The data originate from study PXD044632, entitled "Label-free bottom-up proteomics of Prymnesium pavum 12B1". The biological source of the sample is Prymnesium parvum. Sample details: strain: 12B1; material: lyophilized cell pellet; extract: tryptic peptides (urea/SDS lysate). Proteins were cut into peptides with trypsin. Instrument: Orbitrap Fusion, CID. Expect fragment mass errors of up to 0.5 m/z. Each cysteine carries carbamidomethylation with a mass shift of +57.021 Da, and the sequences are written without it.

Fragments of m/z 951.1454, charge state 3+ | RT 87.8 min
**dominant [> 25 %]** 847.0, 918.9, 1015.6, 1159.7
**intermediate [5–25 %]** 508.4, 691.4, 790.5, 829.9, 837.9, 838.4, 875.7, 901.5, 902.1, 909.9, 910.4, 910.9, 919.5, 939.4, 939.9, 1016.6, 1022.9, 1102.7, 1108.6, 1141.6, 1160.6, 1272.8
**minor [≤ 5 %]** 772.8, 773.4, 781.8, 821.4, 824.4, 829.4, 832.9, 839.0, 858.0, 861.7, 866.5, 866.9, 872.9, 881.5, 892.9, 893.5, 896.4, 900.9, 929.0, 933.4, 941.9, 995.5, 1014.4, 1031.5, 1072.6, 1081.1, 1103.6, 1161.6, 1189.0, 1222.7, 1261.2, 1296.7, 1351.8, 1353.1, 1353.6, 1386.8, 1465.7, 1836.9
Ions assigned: y(7) 691.4, y(8) +V 790.5, y(11) +PGA 1015.6, y(11)(2+) 508.4, y(12) +S 1102.7, y(13) +G 1159.7, y(14) +L 1272.8, y(15) +N 1386.8, y(19)(2+) 929.0, b(8) 881.5, b(9) +N 995.5, b(10) +L 1108.6, b(11) +N 1222.7, b(12) +E 1351.8, b(13) +N 1465.7, b(15)(2+) +NL 847.0, b(16)(2+) +G 875.7, b(17) +S 1836.9, b(17)(2+) 918.9, b(20)(2+) +PGA 1031.5, b(21)(2+) +V 1081.1, b(25)(2+) 1261.2, b(26)(2+) +A 1296.7, y(8)-NH3 773.4, y(10)-NH3 901.5, y(13)-H2O 1141.6, b(16)-H2O(2+) 866.5, b(17)-H2O(2+) 909.9, b(15)-H2O(2+) or b(15)-NH3(2+) 838.4, y(11)+i 1016.6, y(12)+i 1103.6, y(13)+i 1160.6
Match: TNNTVTHLNLNENNLGSPGAVSMAAAIK
Reliability: very strong
Mods: none; Elemental formula: C119H199N37O42S; Error: -5.3 ppm; Share of listed intensity explained: 75%; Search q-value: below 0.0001; Taxon: Prymnesium parvum; Residues the ladder does not order: T1-L8, P18-A20, S22-A25, I27-K28